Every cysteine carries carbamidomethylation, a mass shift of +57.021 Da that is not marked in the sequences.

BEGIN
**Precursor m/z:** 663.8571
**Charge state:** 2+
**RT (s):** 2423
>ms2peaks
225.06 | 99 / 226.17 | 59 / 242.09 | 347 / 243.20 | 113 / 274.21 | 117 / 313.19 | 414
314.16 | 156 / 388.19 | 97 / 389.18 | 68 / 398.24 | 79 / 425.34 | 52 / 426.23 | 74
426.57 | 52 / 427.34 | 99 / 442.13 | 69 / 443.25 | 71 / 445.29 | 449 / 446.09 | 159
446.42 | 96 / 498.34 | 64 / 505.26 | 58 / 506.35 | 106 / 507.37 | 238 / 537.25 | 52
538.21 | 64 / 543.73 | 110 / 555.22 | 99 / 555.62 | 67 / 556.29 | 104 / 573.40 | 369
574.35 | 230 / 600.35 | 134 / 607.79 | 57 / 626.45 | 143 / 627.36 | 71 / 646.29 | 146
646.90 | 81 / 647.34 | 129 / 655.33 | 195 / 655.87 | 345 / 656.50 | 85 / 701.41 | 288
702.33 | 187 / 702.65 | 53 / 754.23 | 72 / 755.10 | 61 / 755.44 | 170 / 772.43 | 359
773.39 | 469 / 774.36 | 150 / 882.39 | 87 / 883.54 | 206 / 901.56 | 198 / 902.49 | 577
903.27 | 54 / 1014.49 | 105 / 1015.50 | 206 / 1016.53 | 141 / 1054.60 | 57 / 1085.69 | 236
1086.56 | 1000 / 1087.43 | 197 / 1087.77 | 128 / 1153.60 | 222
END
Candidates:
  IQALEAQQGNVR (confidence 0.99)
Modified residues: none
Theoretical neutral mass: 1325.7052 Da
Precursor mass error: -4.2 ppm
Intensity explained: 36%
Cleavages seen: 9 of 11
From protein: K Homology domain-containing protein (AB1Y20_013767, A0AB34IGE5)
Location: 21-32
Protein's organism: Prymnesium parvum
Neutral mass: 1325.700 Da
Residues the ladder does not order: I1-Q2, V11-R12
Fragment ions: {"242.09": "b2", "274.21": "y2", "313.19": "b3", "388.19": "y3", "398.24": "a4", "426.23": "b4", "427.34": "y4-H2O", "445.29": "y4", "537.25": "b5-H2O", "538.21": "b5-NH3", "556.29": "y5-NH3", "573.40": "y5", "626.45": "b6", "627.36": "b6 iso1", "701.41": "y6", "755.44": "y7-NH3", "772.43": "y7", "882.39": "b8", "901.56": "y8", "1014.49": "y9", "1085.69": "y10"}

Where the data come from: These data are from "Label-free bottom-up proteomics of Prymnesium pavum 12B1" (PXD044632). Organism: Prymnesium parvum. Protease: trypsin. The mass spectrometer used was Orbitrap Fusion, with CID as the fragmentation method. Low-resolution MS/MS; allow 0.5 m/z on fragment masses.